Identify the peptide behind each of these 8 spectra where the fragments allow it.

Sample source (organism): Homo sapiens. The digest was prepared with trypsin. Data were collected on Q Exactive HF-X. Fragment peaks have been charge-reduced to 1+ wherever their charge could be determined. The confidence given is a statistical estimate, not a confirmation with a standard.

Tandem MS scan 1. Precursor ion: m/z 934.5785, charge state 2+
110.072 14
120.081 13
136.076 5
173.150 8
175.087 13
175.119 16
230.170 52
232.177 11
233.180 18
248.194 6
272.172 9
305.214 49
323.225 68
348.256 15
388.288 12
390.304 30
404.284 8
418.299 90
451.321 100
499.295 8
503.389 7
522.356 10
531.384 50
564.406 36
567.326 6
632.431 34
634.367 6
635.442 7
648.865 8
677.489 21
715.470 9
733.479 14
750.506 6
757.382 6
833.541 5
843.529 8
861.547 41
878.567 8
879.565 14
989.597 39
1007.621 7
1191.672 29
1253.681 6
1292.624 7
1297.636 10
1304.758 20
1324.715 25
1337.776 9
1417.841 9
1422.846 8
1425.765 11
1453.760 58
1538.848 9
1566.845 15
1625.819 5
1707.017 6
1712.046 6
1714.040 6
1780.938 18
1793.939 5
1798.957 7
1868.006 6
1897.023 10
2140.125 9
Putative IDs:
- [+304.2071]-LITTQQW[+15.9949]LIK[+304.2071], 90%
What each peak is:
305.21 cleaved tag
390.30 a1
418.30 b1
451.32 y1
503.39 a2
531.38 b2
564.41 y2
632.43 b3
677.49 y3
715.47 b4-H2O
733.48 b4
843.53 b5-H2O
879.57 y4
989.60 b6
1007.62 y5
1191.67 b7
1304.76 b8
1337.78 y8
1417.84 b9

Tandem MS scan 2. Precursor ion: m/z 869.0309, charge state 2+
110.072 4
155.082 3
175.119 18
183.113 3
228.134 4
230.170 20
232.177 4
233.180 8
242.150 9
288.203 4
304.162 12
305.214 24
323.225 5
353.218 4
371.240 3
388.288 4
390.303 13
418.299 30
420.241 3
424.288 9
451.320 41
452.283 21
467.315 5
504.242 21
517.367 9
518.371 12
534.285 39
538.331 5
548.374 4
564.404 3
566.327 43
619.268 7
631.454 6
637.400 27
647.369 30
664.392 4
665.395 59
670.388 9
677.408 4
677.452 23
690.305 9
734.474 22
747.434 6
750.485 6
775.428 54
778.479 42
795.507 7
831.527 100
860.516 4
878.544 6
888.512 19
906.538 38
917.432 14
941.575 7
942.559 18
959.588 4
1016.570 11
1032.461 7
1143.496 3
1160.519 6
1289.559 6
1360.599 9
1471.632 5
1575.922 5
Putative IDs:
- [+304.2071]-FNVIQPGP[+15.9949]IK[+304.2071], 90%
What each peak is:
155.08 internal PG
242.15 internal IQ
305.21 cleaved tag
424.29 a1
451.32 y1
452.28 b1
538.33 a2
564.40 y2
566.33 b2
637.40 a3
665.40 b3
677.45 y3
734.47 y4
750.49 a4
778.48 b4
831.53 y5
860.52 precursor-NH3++
878.54 a5
906.54 b5
942.56 y6-NH3
959.59 y6

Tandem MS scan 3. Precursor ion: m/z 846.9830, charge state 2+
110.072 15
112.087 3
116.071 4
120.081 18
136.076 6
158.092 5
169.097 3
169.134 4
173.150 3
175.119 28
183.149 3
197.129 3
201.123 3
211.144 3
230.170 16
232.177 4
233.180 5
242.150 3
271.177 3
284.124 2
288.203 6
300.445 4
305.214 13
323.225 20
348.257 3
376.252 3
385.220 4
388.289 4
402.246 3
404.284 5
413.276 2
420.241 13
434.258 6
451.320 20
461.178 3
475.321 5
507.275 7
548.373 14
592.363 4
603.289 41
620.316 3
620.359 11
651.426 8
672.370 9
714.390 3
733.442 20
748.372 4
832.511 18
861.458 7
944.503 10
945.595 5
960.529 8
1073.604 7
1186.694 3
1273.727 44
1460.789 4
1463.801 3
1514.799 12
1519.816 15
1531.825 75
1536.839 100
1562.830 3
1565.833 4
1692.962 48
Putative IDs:
- [+304.2071]-DSLLVIQW[+31.9898]NIR, 90%
What each peak is:
112.09 immonium R-NH3
158.09 y1-NH3
175.12 y1
271.18 y2-NH3
288.20 y2
305.21 cleaved tag
385.22 y3-NH3
402.25 y3
413.28 internal SLLV
420.24 b1
461.18 internal QW[+31.9898]N
507.28 b2
592.36 a3
603.29 y4-NH3
620.32 y4
620.36 b3
733.44 b4
748.37 y5
832.51 b5
861.46 y6
945.60 b6
960.53 y7
1073.60 y8
1186.69 y9
1273.73 y10
1692.96 precursor

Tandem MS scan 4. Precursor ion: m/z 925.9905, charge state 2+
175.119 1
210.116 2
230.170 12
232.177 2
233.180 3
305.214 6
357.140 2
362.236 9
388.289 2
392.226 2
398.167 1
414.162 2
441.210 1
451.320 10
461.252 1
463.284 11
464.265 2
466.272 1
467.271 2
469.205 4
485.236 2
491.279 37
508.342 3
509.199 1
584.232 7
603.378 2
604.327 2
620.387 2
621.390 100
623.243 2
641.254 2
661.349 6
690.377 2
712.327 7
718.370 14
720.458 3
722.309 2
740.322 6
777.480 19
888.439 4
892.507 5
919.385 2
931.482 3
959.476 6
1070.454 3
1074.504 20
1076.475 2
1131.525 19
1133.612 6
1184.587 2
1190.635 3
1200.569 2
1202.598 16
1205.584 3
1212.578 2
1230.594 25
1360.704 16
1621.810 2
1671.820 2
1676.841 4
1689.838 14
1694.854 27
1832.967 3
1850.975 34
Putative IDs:
- [+304.2071]-GEP[+15.9949]GGP[+15.9949]GADGVP[+15.9949]GK[+304.2071], 75%
What each peak is:
305.21 cleaved tag
357.14 internal EP[+15.9949]GG
362.24 b1
398.17 internal P[+15.9949]GGP[+15.9949]G
414.16 internal P[+15.9949]GADG
451.32 y1
463.28 a2
469.21 internal P[+15.9949]GGP[+15.9949]GA
491.28 b2
508.34 y2
603.38 y3-H2O
604.33 b3
621.39 y3
661.35 b4
690.38 a5
718.37 b5
720.46 y4
777.48 y5
888.44 b7
892.51 y6
931.48 a8
959.48 b8
1074.50 b9
1131.53 b10
1133.61 y9
1190.64 y10
1202.60 a11
1212.58 b11-H2O
1230.59 b11
1360.70 y12
1850.98 precursor

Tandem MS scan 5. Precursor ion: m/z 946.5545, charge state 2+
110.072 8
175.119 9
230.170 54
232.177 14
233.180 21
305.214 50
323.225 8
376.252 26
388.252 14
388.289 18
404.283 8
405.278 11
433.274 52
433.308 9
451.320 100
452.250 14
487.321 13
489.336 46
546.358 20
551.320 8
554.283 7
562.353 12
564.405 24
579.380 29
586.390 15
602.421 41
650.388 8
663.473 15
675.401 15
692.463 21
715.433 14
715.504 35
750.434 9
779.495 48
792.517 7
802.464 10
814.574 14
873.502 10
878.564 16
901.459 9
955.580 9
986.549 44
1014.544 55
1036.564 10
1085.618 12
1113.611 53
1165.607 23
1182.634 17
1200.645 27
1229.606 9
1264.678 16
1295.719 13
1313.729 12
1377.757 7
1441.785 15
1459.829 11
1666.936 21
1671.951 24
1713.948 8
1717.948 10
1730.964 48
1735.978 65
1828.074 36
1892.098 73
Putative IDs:
- [+304.2071]-QLED[-18.0106]ELVSLQK[+304.2071], 50%
- [+304.2071]-QLEDE[-18.0106]LVSLQK[+304.2071], 35%
The fragments leave the site open.
What each peak is, taking the likeliest candidate:
305.21 cleaved tag
405.28 a1
433.27 b1
433.31 y1-H2O
451.32 y1
487.32 y6-H2O++
546.36 b2
562.35 y2-NH3
579.38 y2
675.40 b3
692.46 y3
779.50 y4
878.56 y5
901.46 b5
986.55 a6
1014.54 b6
1085.62 a7
1113.61 b7
1182.63 b8-H2O
1200.65 b8
1295.72 b9-H2O
1313.73 b9
1441.79 b10
1459.83 y10
1892.10 precursor

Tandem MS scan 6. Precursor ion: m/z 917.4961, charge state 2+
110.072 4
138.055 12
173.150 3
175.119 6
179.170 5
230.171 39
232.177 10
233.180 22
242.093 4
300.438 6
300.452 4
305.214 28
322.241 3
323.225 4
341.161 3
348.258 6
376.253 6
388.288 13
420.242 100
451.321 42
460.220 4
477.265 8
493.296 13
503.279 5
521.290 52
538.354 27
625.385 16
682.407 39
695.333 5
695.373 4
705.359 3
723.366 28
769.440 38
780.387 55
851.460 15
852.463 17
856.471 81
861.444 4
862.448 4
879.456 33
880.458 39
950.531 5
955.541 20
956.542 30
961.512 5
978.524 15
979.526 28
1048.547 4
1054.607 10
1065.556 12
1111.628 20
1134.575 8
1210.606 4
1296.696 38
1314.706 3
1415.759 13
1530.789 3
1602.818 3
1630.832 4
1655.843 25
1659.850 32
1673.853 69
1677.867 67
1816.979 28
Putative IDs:
- [+304.2071]-DTW[+15.9949]GVVSSGSSK[+304.2071], 90%
What each peak is:
305.21 cleaved tag
420.24 b1
451.32 y1
460.22 internal TW[+15.9949]GV
493.30 a2
503.28 b2-H2O
521.29 b2
538.35 y2
625.39 y3
682.41 y4
695.37 a3
705.36 b3-H2O
723.37 b3
769.44 y5
780.39 b4
851.46 a5
856.47 y6
861.44 b5-H2O
862.45 b5-H2O isotope
879.46 b5
950.53 a6
955.54 y7
978.52 b6
1054.61 y8
1065.56 b7
1111.63 y9
1134.58 b8-H2O

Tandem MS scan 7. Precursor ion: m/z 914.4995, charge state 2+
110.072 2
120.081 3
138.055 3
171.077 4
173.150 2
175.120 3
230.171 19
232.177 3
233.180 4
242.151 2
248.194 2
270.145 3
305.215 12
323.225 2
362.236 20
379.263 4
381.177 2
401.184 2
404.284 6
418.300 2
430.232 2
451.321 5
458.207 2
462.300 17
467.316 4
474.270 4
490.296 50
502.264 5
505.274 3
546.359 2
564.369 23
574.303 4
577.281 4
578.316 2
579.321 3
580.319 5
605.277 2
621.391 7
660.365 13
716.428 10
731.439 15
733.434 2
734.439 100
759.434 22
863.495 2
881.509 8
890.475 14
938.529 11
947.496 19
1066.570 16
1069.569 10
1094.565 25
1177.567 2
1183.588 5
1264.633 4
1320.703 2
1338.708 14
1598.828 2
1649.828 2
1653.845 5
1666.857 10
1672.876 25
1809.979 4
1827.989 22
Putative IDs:
- [+304.2071]-GQP[+15.9949]GVMGFP[+15.9949]GP[+15.9949]K[+304.2071], 75%
What each peak is:
120.08 immonium F
171.08 internal P[+15.9949]G
270.15 internal P[+15.9949]GV
305.22 cleaved tag
362.24 b1
401.18 internal P[+15.9949]GVM
451.32 y1
458.21 internal P[+15.9949]GVMG
462.30 a2
490.30 b2
546.36 y2-H2O
564.37 y2
605.28 internal P[+15.9949]GVMGF
621.39 y3
660.37 b4
716.43 y4-H2O
731.44 a5
734.44 y4
759.43 b5
881.51 y5
890.48 b6
938.53 y6
947.50 b7
1066.57 a8
1069.57 y7
1094.57 b8
1264.63 b10
1338.71 y10
1827.99 precursor

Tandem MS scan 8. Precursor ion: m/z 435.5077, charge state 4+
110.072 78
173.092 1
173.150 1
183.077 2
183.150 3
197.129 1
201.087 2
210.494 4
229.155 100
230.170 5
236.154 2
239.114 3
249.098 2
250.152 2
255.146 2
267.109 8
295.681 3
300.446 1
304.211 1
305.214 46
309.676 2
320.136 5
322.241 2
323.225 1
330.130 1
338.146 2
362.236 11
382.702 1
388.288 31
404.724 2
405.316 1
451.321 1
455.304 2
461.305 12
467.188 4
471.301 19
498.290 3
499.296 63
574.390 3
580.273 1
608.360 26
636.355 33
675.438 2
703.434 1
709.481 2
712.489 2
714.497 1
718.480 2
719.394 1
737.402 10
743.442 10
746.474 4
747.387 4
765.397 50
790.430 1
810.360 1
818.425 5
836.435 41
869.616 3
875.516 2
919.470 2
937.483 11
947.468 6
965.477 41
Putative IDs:
- [+304.2071]-GHHEAEIK[+304.2071]PL, 98%
What each peak is:
110.07 immonium H
173.09 internal EA-CO
183.08 internal EA-H2O
201.09 internal EA
229.16 y2
239.11 internal HE-CO
249.10 internal HE-H2O
250.15 b2++
267.11 internal HE
305.21 cleaved tag
309.68 b3-H2O++
320.14 internal HEA-H2O
330.13 internal EAE
338.15 internal HEA
362.24 b1
467.19 internal HEAE
471.30 a2
499.30 b2
608.36 a3
636.36 b3
675.44 internal EIK[+304.2071]
737.40 a4
746.47 internal AEIK[+304.2071]
747.39 b4-H2O
765.40 b4
818.43 b5-H2O
836.44 b5
937.48 a6
947.47 b6-H2O
965.48 b6